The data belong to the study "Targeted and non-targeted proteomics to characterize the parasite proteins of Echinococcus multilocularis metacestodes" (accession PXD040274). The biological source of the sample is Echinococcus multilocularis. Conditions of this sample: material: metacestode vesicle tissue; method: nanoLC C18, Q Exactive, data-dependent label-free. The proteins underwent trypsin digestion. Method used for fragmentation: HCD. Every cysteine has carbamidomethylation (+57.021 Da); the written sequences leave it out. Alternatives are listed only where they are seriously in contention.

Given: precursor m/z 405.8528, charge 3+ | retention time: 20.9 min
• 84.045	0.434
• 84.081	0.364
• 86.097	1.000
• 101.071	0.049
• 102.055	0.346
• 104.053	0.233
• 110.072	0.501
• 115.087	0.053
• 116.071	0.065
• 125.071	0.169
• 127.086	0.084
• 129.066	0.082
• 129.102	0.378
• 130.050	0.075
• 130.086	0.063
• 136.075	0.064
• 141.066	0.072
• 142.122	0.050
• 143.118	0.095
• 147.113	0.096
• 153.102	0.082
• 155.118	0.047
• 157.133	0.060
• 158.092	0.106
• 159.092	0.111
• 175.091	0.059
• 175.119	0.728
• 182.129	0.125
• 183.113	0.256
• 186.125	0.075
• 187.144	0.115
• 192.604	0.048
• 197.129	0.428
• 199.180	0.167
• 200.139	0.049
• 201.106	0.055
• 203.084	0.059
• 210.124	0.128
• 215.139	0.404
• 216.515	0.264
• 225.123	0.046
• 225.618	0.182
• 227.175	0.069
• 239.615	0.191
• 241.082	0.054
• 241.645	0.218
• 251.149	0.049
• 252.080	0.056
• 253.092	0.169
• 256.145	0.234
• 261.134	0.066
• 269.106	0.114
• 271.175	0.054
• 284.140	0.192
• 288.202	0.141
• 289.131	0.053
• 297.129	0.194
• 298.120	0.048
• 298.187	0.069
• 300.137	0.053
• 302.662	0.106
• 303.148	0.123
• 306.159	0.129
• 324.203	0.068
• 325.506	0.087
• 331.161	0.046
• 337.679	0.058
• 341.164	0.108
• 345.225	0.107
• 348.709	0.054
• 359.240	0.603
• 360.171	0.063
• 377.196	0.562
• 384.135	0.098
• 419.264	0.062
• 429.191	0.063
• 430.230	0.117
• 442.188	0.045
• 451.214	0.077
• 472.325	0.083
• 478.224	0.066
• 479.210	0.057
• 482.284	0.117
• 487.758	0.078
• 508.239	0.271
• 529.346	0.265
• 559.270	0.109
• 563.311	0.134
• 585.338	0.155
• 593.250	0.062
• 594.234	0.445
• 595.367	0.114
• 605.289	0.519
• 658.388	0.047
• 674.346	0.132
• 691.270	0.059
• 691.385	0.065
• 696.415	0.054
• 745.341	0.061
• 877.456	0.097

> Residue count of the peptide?
Its length is 10 residues.

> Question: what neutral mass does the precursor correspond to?
1214.537 Da [(m/z − 1.00728) × 3].

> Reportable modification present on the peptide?
Nope.

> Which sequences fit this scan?
QVMHDPMAMR
P(correct): 99%
Alternative assignments: nothing close

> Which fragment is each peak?
175.119  y1
306.159  y2
377.196  y3
508.239  y4
605.289  y5
303.148  y5++
429.191  y7++
158.092  y1-NH3
289.131  y2-NH3
360.171  y3-NH3
210.124  b2-H2O
341.164  b3-H2O
478.224  b4-H2O
479.210  b4-NH3
239.615  b4-H2O++
593.250  b5-H2O
594.234  b5-NH3
297.129  b5-H2O++
101.071  a1
200.139  a2
300.137  int(PMA)
384.135  int(MHD)
84.045  Q-NH3 immonium
104.053  M immonium
110.072  H immonium